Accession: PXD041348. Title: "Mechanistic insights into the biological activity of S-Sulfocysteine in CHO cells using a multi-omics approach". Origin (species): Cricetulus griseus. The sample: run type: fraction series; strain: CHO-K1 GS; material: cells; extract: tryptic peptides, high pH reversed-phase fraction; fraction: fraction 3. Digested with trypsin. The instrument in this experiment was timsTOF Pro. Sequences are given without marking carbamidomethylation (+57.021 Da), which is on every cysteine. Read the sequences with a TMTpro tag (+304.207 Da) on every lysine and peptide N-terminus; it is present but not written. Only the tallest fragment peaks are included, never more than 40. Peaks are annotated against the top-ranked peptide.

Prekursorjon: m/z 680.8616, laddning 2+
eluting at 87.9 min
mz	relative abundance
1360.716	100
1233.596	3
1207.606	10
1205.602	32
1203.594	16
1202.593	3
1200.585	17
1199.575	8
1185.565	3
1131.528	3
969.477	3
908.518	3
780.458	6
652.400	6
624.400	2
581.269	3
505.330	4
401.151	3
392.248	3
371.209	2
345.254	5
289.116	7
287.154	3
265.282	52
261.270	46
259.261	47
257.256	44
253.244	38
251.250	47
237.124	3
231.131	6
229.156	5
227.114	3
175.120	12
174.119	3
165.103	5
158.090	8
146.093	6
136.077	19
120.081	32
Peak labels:
* 1360.716 = precursor
* 120.081 = imm. F
* 136.077 = imm. Y
* 175.120 = y1
* 158.090 = y1-NH3
* 652.400 = b3
* 780.458 = b4
* 505.330 = b2
* 969.477 = y7
* 581.269 = y4
* 392.248 = b1
* 908.518 = b5
* 624.400 = a3
Likeliest peptide: SLFQQYDR
P(correct): 99%
Not ruled out: n/a
PTMs: only the fixed ones; Formula: C55[13C]7H94N14[15N]2O18; Error: -1.5 ppm; Share of listed intensity explained: 32%; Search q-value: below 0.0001; Organism: Cricetulus griseus; Precursor neutral mass: 1359.709 Da; Stretches of unproven order: Y6-D7